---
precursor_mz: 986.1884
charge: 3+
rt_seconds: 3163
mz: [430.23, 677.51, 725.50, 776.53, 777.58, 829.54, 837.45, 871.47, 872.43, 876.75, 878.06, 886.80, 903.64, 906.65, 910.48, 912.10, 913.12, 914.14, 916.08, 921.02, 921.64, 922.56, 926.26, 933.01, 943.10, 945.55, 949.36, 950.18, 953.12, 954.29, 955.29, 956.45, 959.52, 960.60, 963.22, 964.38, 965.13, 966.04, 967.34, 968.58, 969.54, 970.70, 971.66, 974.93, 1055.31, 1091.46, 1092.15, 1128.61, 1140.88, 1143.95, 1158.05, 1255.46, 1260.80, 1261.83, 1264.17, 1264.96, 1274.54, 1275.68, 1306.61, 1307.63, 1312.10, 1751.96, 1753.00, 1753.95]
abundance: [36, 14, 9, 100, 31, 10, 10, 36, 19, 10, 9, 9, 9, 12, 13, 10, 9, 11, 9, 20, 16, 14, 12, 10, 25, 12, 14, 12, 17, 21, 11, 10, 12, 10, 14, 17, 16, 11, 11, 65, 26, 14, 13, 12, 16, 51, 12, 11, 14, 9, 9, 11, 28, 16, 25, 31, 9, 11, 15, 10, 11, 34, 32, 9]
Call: VAPAPAAVVPPTGPGM[Oxidation]APVPTGVFTDIPISN
Confidence in the match: possible, 50%
Alternatives: VAPAPAAVVPPTGP[Oxidation]GMAPVPTGVFTDIPISN - unlikely, 5%
Measured neutral mass: 2955.543 Da
Assignments, assuming the first: 430.23 y4, 677.51 b8, 776.53 b9, 777.58 b9 M+1, 906.65 y8, 1128.61 b13, 1255.46 b27-H2O++, 1260.80 y12, 1261.83 y12 M+1, 1264.17 b27++

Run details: Taxon: Homo sapiens. The study maps proteins bound to the long non-coding RNA TUG1 in HEK293T cells by CRISPR-guided proximity biotinylation (CARPID) followed by quantitative mass spectrometry, under normal conditions and after camptothecin treatment. MALAT1-targeted CARPID serves as a specificity comparison. Conditions of this sample: strain: HEK293T; material: cells; treatment: bait: MALAT1-targeting guide RNA; method: CARPID proximity labelling, LC-MS/MS. The protease used was trypsin. Expect fragment mass errors of up to 0.5 m/z.